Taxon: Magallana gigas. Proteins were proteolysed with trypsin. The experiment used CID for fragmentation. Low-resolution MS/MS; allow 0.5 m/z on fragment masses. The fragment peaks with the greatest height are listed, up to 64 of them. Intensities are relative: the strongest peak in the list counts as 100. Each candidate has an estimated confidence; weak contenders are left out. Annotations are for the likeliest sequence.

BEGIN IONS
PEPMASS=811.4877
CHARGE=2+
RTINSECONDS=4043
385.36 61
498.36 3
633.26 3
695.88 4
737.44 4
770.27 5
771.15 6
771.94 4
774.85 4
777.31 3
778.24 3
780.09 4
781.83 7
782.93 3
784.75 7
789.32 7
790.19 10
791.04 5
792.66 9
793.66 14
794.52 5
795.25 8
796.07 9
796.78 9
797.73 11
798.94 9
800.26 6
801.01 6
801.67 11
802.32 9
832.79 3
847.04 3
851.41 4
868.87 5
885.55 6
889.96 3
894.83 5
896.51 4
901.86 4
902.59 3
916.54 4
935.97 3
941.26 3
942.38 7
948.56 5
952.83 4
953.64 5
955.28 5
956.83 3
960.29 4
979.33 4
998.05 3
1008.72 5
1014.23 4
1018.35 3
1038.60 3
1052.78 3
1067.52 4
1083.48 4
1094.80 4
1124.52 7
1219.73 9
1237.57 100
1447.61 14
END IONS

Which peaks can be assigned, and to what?
385.36: y3 +PIR
498.36: y4 +I
771.15: y7 +SEG
1083.48: y10 +VVN
737.44: b8
851.41: b9 +N
1067.52: b11 +SE
1124.52: b12 +G
1237.57: b13 +I
1447.61: b15 +PI
1219.73: b13-H2O
802.32: parent-H2O 2+

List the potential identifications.
GVIGVIVVNSEGIPIR [95%]

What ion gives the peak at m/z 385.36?
That's y3 at m/z 385.36, in other words the last 3 residues (PIR), charge 1+.